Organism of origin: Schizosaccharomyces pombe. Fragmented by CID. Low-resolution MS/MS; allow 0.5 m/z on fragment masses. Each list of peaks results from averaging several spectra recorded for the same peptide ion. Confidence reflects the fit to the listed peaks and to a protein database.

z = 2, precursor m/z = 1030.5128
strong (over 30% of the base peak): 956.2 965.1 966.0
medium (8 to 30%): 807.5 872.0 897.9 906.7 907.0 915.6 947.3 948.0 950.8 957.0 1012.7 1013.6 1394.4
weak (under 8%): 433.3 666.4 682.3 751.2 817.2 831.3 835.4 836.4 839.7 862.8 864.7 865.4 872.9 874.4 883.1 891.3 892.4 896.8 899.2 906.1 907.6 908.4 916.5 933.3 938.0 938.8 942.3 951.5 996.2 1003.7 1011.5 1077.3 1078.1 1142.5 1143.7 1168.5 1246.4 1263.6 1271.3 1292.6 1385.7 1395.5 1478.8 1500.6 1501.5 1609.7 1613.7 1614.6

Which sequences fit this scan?
YSSISKPEHLENDIESVL, probability 99%

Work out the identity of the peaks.
b4-H2O	433.3
b6	666.4
b14^2+	807.5
b15^2+	872.0
b8-H2O	874.4
b8	892.4
b16^2+	915.6
b17-H2O^2+	956.2
b17^2+	965.1
b9-H2O	1011.5
y9-H2O	1013.6
b10	1142.5
b10 iso1	1143.7
y10	1168.5
b12	1385.7
y12	1394.4
y12 iso1	1395.5
b13	1500.6
b13 iso1	1501.5
y14	1609.7
b14	1613.7
b14 iso1	1614.6